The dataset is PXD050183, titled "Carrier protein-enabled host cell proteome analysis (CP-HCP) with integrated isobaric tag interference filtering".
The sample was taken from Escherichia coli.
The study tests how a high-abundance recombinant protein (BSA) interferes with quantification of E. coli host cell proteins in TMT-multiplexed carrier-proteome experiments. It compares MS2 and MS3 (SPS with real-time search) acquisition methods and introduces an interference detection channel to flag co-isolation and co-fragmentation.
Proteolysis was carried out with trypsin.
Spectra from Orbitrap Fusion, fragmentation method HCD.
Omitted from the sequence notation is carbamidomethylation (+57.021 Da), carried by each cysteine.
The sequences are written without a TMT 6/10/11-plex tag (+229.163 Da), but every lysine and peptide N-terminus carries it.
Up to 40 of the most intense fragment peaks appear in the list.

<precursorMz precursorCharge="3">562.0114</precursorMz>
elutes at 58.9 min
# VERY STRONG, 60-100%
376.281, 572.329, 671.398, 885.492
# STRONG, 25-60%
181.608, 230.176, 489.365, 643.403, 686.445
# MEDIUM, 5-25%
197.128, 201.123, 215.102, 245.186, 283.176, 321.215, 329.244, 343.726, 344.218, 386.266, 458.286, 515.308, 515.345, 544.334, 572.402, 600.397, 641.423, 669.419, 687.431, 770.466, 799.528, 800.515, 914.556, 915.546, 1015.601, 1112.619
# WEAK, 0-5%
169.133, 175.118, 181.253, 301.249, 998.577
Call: VEGGVVDLNT(-18.01)LK, fairly confident, 90%
Elemental formula: C70[13C]8H132N16[15N]2O22 | Monoisotopic mass: 1682.9973 Da | From protein: Large ribosomal subunit protein uL15 (rplO, P66072) | Protein's organism: Escherichia coli | Residues whose order the peaks leave open: none
What each peak is: internal-T(-18.01)L-CO (169.133); internal-T(-18.01)L (197.128); internal-VD (215.102); y2²⁺ (245.186); a1 (301.249); b1 (329.244); y4²⁺ (343.726); y1 (376.281); b2 (458.286); y2 (489.365); b3 (515.308); a4 (544.334); b4 (572.329); y3 (572.402); a5 (643.403); y4-NH3 (669.419); b5 (671.398); y4 (686.445); b6 (770.466); y5 (799.528); b7 (885.492); y6 (914.556); b8 (998.577); b9 (1112.619)